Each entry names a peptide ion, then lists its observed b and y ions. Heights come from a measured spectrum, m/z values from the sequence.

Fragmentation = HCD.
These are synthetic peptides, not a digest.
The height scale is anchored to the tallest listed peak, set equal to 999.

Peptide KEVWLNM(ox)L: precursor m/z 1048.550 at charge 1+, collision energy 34
* 258.145=448 [b2]
* 279.137=390 [y2]
* 357.213=999 [b3]
* 393.180=421 [y3]
* 543.293=506 [b4]
* 656.377=395 [b5]

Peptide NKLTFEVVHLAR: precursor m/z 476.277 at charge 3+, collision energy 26
* 175.119=52 [y1]
* 243.145=229 [b2]
* 246.156=101 [y2]
* 248.653=315 [y4^2]
* 298.187=140 [y5^2]
* 347.722=98 [y6^2]
* 356.229=217 [b3]
* 359.240=282 [y3]
* 367.198=29 [b6^2]
* 412.243=101 [y7^2]
* 416.732=18 [b7^2]
* 457.277=51 [b4]
* 485.777=362 [y8^2]
* 496.299=679 [y4]
* 534.795=33 [b9^2]
* 536.301=819 [y9^2]
* 591.338=8 [b10^2]
* 592.843=999 [y10^2]
* 595.367=422 [y5]
* 604.345=34 [b5]
* 656.890=47 [y11^2]
* 694.436=215 [y6]
* 733.388=154 [b6]
* 823.478=191 [y7]
* 832.456=161 [b7]
* 931.525=54 [b8]
* 970.547=117 [y8]
* 1071.595=42 [y9]

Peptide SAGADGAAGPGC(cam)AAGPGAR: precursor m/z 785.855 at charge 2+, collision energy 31
* 175.119=53 [y1]
* 216.098=159 [b3]
* 287.135=74 [b4]
* 400.230=86 [y4]
* 402.162=105 [b5]
* 457.252=136 [y5]
* 459.183=54 [b6]
* 485.730=54 [y11^2]
* 521.248=53 [y12^2]
* 528.289=140 [y6]
* 530.221=119 [b7]
* 599.326=85 [y7]
* 706.820=54 [y17^2]
* 913.431=562 [y10]
* 970.452=999 [y11]
* 1041.489=620 [y12]
* 1112.527=103 [y13]
* 1169.548=241 [y14]
* 1284.575=150 [y15]

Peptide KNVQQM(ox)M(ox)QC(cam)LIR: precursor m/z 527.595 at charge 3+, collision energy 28
* 175.119=419 [y1]
* 235.640=21 [b4^2]
* 243.145=64 [b2]
* 281.163=48 [y4^2]
* 288.203=320 [y2]
* 299.669=157 [b5^2]
* 342.214=264 [b3]
* 345.192=34 [y5^2]
* 373.187=378 [b6^2]
* 401.287=395 [y3]
* 418.710=165 [y6^2]
* 446.704=154 [b7^2]
* 470.272=226 [b4]
* 492.227=318 [y7^2]
* 510.734=101 [b8^2]
* 556.256=217 [y8^2]
* 561.318=999 [y4]
* 590.749=103 [b9^2]
* 598.331=341 [b5]
* 620.286=109 [y9^2]
* 647.291=21 [b10^2]
* 669.820=28 [y10^2]
* 689.376=705 [y5]
* 745.366=184 [b6]
* 836.412=334 [y6]
* 892.402=70 [b7]
* 983.447=55 [y7]
* 1020.460=30 [b8]
* 1111.506=23 [y8]
* 1180.491=11 [b9]
* 1293.575=12 [b10]

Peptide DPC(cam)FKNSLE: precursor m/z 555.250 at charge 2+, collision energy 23
* 148.060=999 [y1]
* 213.087=168 [b2]
* 261.145=260 [y2]
* 348.177=42 [y3]
* 373.118=386 [b3]
* 425.182=349 [b7^2]
* 449.210=443 [y7^2]
* 462.219=32 [y4]
* 481.724=532 [b8^2]
* 497.737=758 [y8^2]
* 520.186=175 [b4]
* 590.314=402 [y5]
* 648.281=66 [b5]
* 737.383=513 [y6]
* 762.324=90 [b6]
* 849.356=540 [b7]
* 897.413=419 [y7]
* 962.440=580 [b8]

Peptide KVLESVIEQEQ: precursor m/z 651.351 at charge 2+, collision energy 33
* 147.076=999 [y1]
* 228.171=34 [b2]
* 276.119=49 [y2]
* 328.703=8 [b6^2]
* 341.255=90 [b3]
* 385.245=24 [b7^2]
* 404.178=26 [y3]
* 449.766=70 [b8^2]
* 470.297=78 [b4]
* 513.795=10 [b9^2]
* 533.220=3 [y4]
* 557.329=43 [b5]
* 646.304=4 [y5]
* 656.398=238 [b6]
* 769.482=239 [b7]
* 898.524=127 [b8]
* 1026.583=85 [b9]
* 1074.531=4 [y9]
* 1155.626=43 [b10]

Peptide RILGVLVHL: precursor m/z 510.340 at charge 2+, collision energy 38
* 132.102=100 [y1]
* 269.161=757 [y2]
* 368.229=31 [y3]
* 383.277=27 [b3]
* 440.298=85 [b4]
* 444.793=40 [b8^2]
* 481.313=23 [y4]
* 539.366=450 [b5]
* 652.450=999 [b6]
* 751.519=950 [b7]
* 888.578=20 [b8]

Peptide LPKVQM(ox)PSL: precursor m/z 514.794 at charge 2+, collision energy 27
* 132.102=136 [y1]
* 211.144=130 [b2]
* 219.134=95 [y2]
* 316.187=999 [y3]
* 339.239=94 [b3]
* 357.204=159 [b6^2]
* 405.731=88 [b7^2]
* 438.307=115 [b4]
* 449.247=679 [b8^2]
* 458.252=934 [y8^2]
* 463.222=224 [y4]
* 566.366=248 [b5]
* 591.281=42 [y5]
* 690.349=57 [y6]
* 713.401=865 [b6]
* 810.454=27 [b7]
* 818.444=343 [y7]
* 897.486=144 [b8]
* 915.497=670 [y8]

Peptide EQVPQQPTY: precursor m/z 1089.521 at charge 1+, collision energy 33
* 182.081=52 [y1]
* 258.108=362 [b2]
* 283.129=448 [y2]
* 357.177=199 [b3]
* 380.182=545 [y3]
* 454.230=18 [b4]
* 508.240=387 [y4]
* 582.288=70 [b5]
* 636.299=33 [y5]
* 710.347=199 [b6]
* 733.352=999 [y6]
* 832.420=147 [y7]

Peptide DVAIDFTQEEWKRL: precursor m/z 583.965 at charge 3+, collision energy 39
* 132.102=282 [y1]
* 215.103=999 [b2]
* 286.140=330 [b3]
* 288.203=277 [y2]
* 416.298=203 [y3]
* 430.735=28 [y6^2]
* 494.764=41 [y7^2]
* 545.288=177 [y8^2]
* 602.377=383 [y4]
* 618.822=134 [y9^2]
* 676.336=154 [y10^2]
* 731.420=403 [y5]
* 732.878=57 [y11^2]
* 860.462=489 [y6]
* 988.521=378 [y7]
* 1089.569=417 [y8]
* 1236.637=131 [y9]
* 1351.664=160 [y10]

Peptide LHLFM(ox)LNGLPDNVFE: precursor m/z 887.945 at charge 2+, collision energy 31
* 148.060=127 [y1]
* 251.150=246 [b2]
* 295.129=541 [y2]
* 364.234=204 [b3]
* 471.747=54 [b8^2]
* 511.303=95 [b4]
* 658.338=133 [b5]
* 691.350=27 [b12^2]
* 720.320=235 [y6]
* 740.884=123 [b13^2]
* 771.422=135 [b6]
* 885.465=106 [b7]
* 942.487=319 [b8]
* 1055.571=999 [b9]
* 1117.552=27 [y10]
* 1267.650=32 [b11]
* 1381.693=122 [b12]
* 1480.762=66 [b13]

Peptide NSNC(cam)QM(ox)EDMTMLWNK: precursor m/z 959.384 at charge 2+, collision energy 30
* 147.113=165 [y1]
* 202.082=299 [b2]
* 261.156=771 [y2]
* 316.125=148 [b3]
* 447.235=999 [y3]
* 476.156=194 [b4]
* 560.319=511 [y4]
* 691.360=347 [y5]
* 792.407=294 [y6]
* 801.825=220 [y12^2]
* 858.846=50 [y13^2]
* 923.448=270 [y7]
* 1038.475=348 [y8]
* 1167.517=415 [y9]
* 1314.553=299 [y10]
* 1442.611=129 [y11]
* 1602.642=117 [y12]

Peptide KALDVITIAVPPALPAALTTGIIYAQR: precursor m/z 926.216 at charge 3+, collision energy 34
* 175.119=415 [y1]
* 200.139=98 [b2]
* 303.178=128 [y2]
* 374.215=130 [y3]
* 537.278=294 [y4]
* 639.364=81 [y12^2]
* 650.362=349 [y5]
* 687.891=167 [y13^2]
* 741.451=125 [b7]
* 763.446=173 [y6]
* 820.468=635 [y7]
* 854.535=162 [b8]
* 877.004=722 [y17^2]
* 921.515=488 [y8]
* 1022.563=732 [y9]
* 1024.640=999 [b10]
* 1135.647=363 [y10]
* 1206.684=255 [y11]
* 1277.721=115 [y12]
* 1374.774=815 [y13]
* 1402.867=128 [b14]

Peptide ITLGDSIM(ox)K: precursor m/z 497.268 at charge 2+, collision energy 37
* 147.113=252 [y1]
* 215.139=764 [b2]
* 294.148=999 [y2]
* 407.232=199 [y3]
* 494.264=359 [y4]
* 587.304=110 [b6]
* 609.291=106 [y5]
* 666.313=792 [y6]
* 779.397=458 [y7]
* 880.444=242 [y8]